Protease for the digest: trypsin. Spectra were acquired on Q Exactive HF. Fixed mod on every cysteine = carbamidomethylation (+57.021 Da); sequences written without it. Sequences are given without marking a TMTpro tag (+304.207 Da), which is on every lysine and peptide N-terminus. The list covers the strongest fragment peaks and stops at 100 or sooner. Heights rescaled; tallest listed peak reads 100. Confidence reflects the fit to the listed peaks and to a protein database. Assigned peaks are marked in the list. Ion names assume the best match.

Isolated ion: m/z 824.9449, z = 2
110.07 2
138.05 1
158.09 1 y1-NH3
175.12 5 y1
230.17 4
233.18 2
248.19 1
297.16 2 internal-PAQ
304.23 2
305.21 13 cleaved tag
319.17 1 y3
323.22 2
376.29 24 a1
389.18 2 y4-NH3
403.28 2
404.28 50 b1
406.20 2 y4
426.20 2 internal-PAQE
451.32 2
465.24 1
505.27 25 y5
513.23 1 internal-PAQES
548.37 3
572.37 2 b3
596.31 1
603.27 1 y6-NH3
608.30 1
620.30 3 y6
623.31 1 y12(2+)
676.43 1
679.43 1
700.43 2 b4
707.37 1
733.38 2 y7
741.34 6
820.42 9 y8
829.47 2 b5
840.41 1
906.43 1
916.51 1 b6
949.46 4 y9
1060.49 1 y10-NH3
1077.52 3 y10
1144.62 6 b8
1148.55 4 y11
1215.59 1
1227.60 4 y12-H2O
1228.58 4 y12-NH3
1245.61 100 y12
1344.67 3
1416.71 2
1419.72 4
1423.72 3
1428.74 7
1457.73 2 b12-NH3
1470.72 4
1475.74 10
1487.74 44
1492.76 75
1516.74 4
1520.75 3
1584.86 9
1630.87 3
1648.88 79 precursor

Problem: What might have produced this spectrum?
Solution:
* VPAQESLDVSGSR, probability 0.99